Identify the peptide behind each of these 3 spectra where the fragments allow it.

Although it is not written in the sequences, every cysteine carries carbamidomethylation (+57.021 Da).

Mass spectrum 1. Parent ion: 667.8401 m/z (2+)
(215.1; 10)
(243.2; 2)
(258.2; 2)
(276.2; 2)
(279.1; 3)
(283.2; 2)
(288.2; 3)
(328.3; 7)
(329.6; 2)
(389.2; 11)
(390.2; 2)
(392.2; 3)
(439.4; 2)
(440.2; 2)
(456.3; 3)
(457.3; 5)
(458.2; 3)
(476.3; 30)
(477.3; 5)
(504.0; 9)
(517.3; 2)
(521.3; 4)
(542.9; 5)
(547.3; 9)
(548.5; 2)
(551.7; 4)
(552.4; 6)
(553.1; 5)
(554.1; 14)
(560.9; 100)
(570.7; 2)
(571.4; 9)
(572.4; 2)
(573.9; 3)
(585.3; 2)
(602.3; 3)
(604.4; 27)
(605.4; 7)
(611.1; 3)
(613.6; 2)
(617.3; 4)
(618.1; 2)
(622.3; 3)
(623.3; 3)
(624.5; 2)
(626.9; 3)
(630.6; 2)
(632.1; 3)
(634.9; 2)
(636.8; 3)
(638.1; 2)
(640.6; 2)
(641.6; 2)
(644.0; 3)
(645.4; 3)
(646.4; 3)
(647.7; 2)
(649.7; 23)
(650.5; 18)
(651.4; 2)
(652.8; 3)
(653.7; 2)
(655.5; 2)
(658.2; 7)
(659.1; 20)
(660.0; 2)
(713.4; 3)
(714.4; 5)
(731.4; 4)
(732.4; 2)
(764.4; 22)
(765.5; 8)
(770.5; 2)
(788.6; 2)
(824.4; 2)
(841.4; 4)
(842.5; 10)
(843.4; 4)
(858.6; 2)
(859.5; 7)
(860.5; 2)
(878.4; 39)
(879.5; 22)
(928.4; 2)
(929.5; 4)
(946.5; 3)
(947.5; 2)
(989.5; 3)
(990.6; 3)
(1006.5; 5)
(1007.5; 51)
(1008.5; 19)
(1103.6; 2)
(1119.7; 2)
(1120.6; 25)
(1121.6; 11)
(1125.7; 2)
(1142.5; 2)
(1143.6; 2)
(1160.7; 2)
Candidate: TLIQ[Deamidated]NCGASTIR (confidence 90%); or TLIQN[Deamidated]CGASTIR (confidence 10%)
Too few site-determining ions to place the modification firmly.
Mass error: -0.3 ppm
Protein: T-complex protein 1 subunit gamma (Cct3, P80318)
Species: Mus musculus
Residues the ladder does not order: T1-L2
Peak assignments, assuming the first:
ion	m/z
b2	215.1
y2	288.2
b3	328.3
y3	389.2
y3 M+1	390.2
b4	457.3
y4	476.3
y4 M+1	477.3
y5	547.3
y5 M+1	548.5
y10++	560.9
b5	571.4
b5 M+1	572.4
y6	604.4
y6 M+1	605.4
prec-H2O++	659.1
b6-H2O	713.4
b6-NH3	714.4
b6	731.4
b6 M+1	732.4
y7	764.4
y7 M+1	765.5
b8-H2O	841.4
b8-NH3	842.5
b8-NH3 M+1	843.4
b8	859.5
y8	878.4
y8 M+1	879.5
b9-H2O	928.4
b9-NH3	929.5
b9	946.5
b9 M+1	947.5
y9-H2O	989.5
y9	1007.5
y9 M+1	1008.5
y10-NH3	1103.6
y10	1120.6
y10 M+1	1121.6
b11-H2O	1142.5
b11	1160.7

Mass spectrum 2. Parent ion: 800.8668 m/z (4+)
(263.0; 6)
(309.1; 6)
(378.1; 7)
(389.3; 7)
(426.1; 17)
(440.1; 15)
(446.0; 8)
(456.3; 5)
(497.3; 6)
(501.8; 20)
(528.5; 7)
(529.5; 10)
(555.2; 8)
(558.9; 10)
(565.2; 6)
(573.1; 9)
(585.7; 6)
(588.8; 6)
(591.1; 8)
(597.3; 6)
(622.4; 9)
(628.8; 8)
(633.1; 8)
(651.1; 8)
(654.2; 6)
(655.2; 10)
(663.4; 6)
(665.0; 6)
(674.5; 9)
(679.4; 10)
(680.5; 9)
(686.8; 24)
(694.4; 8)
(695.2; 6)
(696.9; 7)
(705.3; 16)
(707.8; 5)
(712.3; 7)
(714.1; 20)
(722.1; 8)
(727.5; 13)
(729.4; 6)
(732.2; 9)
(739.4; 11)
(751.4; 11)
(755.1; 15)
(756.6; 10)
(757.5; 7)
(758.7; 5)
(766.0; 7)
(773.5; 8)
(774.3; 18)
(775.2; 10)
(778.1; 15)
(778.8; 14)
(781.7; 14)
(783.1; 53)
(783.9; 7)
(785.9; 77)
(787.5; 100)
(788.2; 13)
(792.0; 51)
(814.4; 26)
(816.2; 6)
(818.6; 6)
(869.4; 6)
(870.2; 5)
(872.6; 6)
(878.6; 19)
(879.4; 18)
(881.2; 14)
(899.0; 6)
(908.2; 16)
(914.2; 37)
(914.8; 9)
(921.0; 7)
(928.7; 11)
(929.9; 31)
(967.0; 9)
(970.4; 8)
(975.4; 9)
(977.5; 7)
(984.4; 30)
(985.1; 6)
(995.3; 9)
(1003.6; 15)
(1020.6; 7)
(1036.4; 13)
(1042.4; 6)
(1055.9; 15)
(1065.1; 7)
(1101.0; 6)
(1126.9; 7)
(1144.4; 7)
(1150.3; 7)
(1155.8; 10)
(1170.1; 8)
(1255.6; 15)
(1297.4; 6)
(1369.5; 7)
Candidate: QSQVTEEEAAAAQTEGPSTPSSFPAQEEHR picked at isotope +1 (confidence 30%)
Peak assignments:
ion	m/z
b4-NH3	426.1
b6-H2O	655.2
b15++	787.5
y16++	878.6
b18++	908.2
y17++	928.7
b11	1144.4

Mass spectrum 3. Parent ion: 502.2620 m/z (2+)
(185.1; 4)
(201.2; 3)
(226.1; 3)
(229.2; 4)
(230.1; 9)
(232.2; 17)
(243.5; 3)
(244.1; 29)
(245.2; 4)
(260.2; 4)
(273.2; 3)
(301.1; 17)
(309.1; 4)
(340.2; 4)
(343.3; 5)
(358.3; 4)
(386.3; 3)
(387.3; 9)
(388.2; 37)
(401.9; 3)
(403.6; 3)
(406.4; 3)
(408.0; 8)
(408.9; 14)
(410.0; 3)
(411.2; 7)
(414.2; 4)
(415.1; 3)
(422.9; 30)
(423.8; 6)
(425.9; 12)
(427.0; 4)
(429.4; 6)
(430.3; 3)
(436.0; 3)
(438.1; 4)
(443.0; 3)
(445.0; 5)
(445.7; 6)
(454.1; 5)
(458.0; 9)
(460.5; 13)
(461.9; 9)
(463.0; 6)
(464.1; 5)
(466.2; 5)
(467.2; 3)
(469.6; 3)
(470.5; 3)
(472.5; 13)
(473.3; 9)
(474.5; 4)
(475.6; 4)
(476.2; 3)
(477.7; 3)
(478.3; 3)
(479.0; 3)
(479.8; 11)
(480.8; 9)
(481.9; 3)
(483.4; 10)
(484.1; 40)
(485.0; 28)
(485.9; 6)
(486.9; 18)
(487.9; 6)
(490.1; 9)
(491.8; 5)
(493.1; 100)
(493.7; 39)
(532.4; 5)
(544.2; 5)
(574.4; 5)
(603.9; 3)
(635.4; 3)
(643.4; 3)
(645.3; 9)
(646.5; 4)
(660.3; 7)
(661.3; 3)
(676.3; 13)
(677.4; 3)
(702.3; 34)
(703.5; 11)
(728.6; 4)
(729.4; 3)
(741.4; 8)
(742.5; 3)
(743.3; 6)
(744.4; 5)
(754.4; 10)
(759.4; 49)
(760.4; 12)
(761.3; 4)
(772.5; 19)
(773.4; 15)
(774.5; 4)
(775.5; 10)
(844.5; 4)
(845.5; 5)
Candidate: SAAAGACAVPK picked at isotope +1 (confidence 90%)
Protein: HAUS augmin-like complex subunit 8 (Haus8, Q99L00)
Species: Mus musculus
Residues the ladder does not order: S1-A2, P10-K11
Peak assignments:
ion	m/z
y2-H2O	226.1
b3	230.1
y2	244.1
a4	273.2
b4	301.1
b5-H2O	340.2
y8++	387.3
b6-H2O	411.2
y4	414.2
y9++	422.9
prec-H2O++	493.1
y5	574.4
y6	645.3
y6 M+1	646.5
b8	660.3
b8 M+1	661.3
y7	702.3
y7 M+1	703.5
b9	759.4
b9 M+1	760.4

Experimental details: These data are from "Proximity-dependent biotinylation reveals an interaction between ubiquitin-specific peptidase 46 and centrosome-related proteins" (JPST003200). The sample was obtained from Mus musculus. The digest was prepared with trypsin. Fragments were measured at unit resolution, so match them within 0.5 m/z.